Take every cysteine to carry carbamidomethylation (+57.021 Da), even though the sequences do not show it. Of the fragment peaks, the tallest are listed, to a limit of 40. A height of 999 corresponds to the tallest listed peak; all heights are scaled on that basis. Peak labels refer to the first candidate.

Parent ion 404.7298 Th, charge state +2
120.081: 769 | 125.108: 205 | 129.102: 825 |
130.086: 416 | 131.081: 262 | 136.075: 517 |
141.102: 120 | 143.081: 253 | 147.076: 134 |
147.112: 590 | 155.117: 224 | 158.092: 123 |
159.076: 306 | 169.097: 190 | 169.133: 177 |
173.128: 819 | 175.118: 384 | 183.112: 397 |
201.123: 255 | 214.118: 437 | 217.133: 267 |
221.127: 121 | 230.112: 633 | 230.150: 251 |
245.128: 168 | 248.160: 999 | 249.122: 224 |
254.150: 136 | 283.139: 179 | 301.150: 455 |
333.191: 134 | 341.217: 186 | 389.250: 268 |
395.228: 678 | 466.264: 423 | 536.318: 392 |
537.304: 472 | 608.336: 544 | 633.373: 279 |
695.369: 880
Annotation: y1 +K 147.112 | y2 +T 248.160 | y3 +F 395.228 | y4 +A 466.264 | y5 +A 537.304 | y6 +A 608.336 | y7 +S 695.369 | b2 +LS 201.123 | y1-H2O 129.102 | y1-NH3 130.086 | y2-H2O 230.150 | b2-H2O 183.112 | b3-H2O 254.150 | a2 173.128 | internal-SA-CO 131.081 | internal-AA 143.081 | internal-SA 159.076 | internal-AAA 214.118 | internal-FT-CO 221.127 | internal-SAA 230.112 | internal-FT 249.122 | internal-SAAA 301.150 | imm. F 120.081
Top hit: LSAAAFTK
Probability correct: 99%
Modified residues: none; Formula: C37H61N9O11; Calculated monoisotopic mass: 807.4491 Da; Error: -4.9 ppm; Bond coverage: 7 of 7; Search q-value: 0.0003; Precursor neutral mass: 807.445 Da; Residues the ladder does not order: none

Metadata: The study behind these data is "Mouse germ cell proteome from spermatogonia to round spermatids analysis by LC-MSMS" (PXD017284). The sample analysed here came from Mus musculus. Recorded for this sample: material: male germ cells; fraction: fraction 4. Proteolysis was carried out with trypsin. Acquisition details: instrument Q Exactive HF, fragmentation HCD.